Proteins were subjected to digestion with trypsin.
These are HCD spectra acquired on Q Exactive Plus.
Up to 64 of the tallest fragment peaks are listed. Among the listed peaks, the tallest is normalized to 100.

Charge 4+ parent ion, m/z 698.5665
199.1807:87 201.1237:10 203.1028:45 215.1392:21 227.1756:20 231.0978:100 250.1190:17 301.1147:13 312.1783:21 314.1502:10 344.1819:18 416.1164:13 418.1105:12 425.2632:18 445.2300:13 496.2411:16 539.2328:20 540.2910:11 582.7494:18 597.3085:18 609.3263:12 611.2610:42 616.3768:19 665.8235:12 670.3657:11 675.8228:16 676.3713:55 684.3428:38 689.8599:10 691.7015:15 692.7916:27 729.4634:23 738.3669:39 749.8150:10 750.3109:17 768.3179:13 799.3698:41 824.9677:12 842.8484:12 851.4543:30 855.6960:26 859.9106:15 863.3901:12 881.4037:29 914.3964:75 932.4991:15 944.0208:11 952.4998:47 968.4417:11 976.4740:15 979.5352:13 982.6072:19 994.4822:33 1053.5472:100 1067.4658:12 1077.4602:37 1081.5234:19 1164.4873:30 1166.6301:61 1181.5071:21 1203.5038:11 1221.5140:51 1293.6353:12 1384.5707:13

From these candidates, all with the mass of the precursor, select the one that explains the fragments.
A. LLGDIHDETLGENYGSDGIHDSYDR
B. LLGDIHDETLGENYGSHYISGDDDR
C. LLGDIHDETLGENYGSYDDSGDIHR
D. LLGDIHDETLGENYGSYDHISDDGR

The answer is C, LLGDIHDETLGENYGSYDDSGDIHR.

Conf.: 0.99
Ion assignments:
a2 199.1807
y8 914.3964
y11 1221.5140
y11²⁺ 611.2610
y7 799.3698
y6 684.3428
y9 1077.4602
b9 994.4822
y10 1164.4873
y12²⁺ 692.7916
y23³⁺ 855.6960
internal TL 215.1392
y2 312.1783
y9²⁺ 539.2328
b2 227.1756
y3 425.2632
y5 597.3085
y10²⁺ 582.7494
y13²⁺+i 750.3109
b9-H2O 976.4740
internal GEN 301.1147
y12 1384.5707
b12 1293.6353
y15²⁺ 842.8484
y11-H2O 1203.5038
y4 540.2910
y13²⁺ 749.8150
Likely also present: TEITTIELYEGK (2+), giving b2 231.0978, b3 344.1819, b4 445.2300, y4 496.2411, y5 609.3263, y6 738.3669, y7 851.4543, y8 952.4998, y9 1053.5472, y10 1166.6301